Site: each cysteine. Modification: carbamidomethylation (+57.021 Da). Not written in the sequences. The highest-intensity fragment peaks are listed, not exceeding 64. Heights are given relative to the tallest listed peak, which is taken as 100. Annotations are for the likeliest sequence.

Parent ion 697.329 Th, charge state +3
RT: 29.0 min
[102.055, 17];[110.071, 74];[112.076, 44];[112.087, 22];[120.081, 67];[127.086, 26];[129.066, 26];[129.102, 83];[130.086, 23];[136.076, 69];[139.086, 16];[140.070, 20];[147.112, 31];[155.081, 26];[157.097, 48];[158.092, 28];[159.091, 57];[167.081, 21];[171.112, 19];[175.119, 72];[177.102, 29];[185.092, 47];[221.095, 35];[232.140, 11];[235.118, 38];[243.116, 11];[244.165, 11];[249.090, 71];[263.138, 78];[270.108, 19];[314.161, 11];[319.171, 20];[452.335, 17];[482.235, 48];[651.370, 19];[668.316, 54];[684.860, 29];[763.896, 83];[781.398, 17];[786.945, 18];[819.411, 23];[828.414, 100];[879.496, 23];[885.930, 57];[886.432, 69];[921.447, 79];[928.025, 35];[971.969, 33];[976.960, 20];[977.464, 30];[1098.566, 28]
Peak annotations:
y1 +R: 175.12
y2 +G: 232.14
y3 +S: 319.17
y4 +Y: 482.24
y5 +W: 668.32
y6 +L: 781.40
y9 +GFL: 1098.57
y12^2 +GGR: 684.86
y14^2 +GT: 763.90
y15^2 +E: 828.41
y16^2 +D: 885.93
y17^2 +A: 921.45
y18^2 +T: 971.97
b2 +M[Oxidation]T: 249.09
y1-17: 158.09
y15-18^2: 819.41
b2-64: 185.09
a2: 221.10
imm E: 102.06
imm R-17: 112.09
imm F: 120.08
imm Y: 136.08
imm W: 159.09
y16^2 isotope: 886.43
Possible peptides:
- M[Oxidation]TADEGTGGRGFLLWYSGR: firm
Modifications: oxidation on M1; Chemical formula: C91H136N26O29S; Calculated monoisotopic mass: 2088.9687 Da; Bonds covered: 13 of 18; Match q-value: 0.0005; Source protein: Procollagen C-endopeptidase enhancer (PCOLCE, F6WZ69); Protein positions: 167-185; Organism: Equus caballus; Precursor neutral mass: 2088.965 Da; Residues the ladder does not order: G6-T7, G8-R10, G11-L13

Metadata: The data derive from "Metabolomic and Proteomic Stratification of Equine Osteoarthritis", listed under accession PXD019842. The sample was prepared from Equus caballus. Synovial fluid from horses with varying osteoarthritis severity was analysed by label-free proteomics, both native and after ProteoMiner depletion. The study aims to find protein markers that stratify osteoarthritis severity. Peptides were generated by digestion with trypsin. MS/MS acquired on Q Exactive.